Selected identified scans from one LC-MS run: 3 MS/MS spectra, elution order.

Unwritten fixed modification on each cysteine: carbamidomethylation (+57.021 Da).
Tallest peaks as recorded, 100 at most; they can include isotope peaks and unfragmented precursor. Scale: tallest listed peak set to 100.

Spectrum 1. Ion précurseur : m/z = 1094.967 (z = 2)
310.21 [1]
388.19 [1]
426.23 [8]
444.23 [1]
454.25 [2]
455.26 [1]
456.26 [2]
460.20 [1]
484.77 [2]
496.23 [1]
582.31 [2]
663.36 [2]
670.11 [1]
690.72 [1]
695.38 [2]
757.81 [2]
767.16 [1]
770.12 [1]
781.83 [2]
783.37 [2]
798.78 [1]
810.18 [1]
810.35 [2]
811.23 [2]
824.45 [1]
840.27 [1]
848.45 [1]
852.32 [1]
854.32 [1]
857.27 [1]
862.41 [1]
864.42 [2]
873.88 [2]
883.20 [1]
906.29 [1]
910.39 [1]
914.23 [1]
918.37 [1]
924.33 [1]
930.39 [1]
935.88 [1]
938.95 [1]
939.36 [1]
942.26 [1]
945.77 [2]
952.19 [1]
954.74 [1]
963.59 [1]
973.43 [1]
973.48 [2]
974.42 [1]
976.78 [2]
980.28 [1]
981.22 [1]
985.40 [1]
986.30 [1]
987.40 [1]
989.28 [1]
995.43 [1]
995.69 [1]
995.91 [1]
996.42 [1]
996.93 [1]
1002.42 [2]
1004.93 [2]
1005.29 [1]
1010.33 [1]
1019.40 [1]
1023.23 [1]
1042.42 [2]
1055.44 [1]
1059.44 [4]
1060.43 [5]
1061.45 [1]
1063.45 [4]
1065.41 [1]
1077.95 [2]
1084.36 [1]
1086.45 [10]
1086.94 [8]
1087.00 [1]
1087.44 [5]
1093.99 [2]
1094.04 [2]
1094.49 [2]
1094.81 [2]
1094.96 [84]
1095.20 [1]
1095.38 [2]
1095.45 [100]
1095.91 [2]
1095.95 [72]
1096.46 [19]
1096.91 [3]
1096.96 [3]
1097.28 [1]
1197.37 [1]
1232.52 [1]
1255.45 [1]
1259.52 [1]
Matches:
1. DQTVSDNELQEM(ox)SNQGSKY [almost certain]
Modifications: oxidation on M12; Observed mass: 2187.919 Da; Cleavage: one end was not made by the enzyme
Annotation: y2 (310.21), y4 (454.25), y5 (582.31), y7 (783.37), y8 (930.39), y9 (1059.44), b4 (444.23), b9 (1002.42), b11 (1259.52), b4-H2O (426.23), b9-NH3 (985.40), prec-H2O 2+ (1086.45), prec-NH3 2+ (1086.94)

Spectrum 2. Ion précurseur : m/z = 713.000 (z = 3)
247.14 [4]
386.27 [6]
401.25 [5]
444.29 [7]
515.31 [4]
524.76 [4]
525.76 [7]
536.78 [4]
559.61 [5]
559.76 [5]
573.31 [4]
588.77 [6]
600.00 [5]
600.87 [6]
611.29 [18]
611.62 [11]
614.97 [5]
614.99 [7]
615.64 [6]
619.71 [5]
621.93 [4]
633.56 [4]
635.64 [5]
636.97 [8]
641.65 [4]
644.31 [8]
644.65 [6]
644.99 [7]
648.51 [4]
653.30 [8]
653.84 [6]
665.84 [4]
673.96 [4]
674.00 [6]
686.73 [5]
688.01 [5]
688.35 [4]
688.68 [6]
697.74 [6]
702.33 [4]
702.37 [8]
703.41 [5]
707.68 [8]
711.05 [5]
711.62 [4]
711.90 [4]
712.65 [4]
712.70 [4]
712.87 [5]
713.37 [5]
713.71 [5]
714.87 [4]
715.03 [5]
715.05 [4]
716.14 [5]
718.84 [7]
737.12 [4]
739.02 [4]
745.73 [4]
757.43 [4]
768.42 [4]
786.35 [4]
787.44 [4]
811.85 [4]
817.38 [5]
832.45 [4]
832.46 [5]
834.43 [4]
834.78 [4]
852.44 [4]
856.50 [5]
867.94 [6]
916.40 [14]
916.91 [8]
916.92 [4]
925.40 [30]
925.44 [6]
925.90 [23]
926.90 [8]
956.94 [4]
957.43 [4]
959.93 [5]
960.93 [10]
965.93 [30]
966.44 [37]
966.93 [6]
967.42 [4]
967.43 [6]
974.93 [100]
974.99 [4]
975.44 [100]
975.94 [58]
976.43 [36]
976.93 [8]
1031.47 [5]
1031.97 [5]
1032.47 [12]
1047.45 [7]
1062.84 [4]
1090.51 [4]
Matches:
1. AKMIEEDTEEEEEKASVLG [almost certain]
Modifications: none; Observed mass: 2135.978 Da; Cleavage: one end was not made by the enzyme
Annotation: y8 (832.46), y10 (1090.51), b4 (444.29), b5 (573.31), b6 (702.37), b7 (817.38), b9 (1047.45), b11 2+ (653.30), b16 2+ (925.40), b17 2+ (975.44), b16-H2O 2+ (916.40), b17-H2O 2+ (965.93), b16-H2O 3+ or b16-NH3 3+ (611.62)

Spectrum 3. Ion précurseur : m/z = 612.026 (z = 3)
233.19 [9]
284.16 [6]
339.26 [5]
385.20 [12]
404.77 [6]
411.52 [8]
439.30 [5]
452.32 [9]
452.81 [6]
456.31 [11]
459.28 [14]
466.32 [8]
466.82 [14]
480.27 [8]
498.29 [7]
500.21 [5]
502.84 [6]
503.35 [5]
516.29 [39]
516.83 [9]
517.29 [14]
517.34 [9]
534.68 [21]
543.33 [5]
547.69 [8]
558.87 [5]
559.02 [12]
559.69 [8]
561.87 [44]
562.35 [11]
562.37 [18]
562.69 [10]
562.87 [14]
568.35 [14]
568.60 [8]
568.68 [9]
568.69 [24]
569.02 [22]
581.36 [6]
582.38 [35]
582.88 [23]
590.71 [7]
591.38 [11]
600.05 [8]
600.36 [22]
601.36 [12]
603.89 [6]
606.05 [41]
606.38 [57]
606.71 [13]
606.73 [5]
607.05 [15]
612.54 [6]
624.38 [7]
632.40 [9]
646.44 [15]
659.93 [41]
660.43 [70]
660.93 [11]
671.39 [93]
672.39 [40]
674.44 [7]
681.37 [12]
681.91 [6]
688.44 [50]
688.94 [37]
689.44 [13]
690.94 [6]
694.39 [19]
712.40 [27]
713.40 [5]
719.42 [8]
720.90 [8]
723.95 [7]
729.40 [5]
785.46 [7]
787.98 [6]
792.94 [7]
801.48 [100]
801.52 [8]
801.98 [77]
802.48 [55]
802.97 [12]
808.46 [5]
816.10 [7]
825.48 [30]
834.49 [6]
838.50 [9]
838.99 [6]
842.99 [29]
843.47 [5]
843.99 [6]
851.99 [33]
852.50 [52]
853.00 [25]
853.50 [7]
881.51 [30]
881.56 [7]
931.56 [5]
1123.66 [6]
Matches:
1. KVLDSGAPIKIPVGPETL [almost certain]
Modifications: none; Observed mass: 1833.056 Da; Cleavage: one end was not made by the enzyme
Annotation: y2 (233.19), y4 (459.28), y5 (516.29), y7 (712.40), y8 (825.48), y11 2+ (582.38), y13 2+ (646.44), b4 (456.31), b5 (543.33), b6 (600.36), b7 (671.39), b9 (881.51), b11 2+ (561.87), b13 2+ (659.93), b14 2+ (688.44), b16 2+ (801.48), b17 2+ (851.99), b17 3+ (568.69), y5-H2O (498.29), y7-H2O (694.39), b4-NH3 (439.30), b17-H2O 2+ (842.99), prec-H2O 3+ (606.38), b6 13C (601.36), b7 13C (672.39), y7 13C (713.40)

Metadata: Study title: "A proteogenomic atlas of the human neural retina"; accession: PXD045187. Taxon: Homo sapiens. Sample details: material: neural retina; clinical group: healthy (no visual impairment). Digested with chymotrypsin. Run on timsTOF Pro 2. Fragment m/z values are accurate only to about 0.5.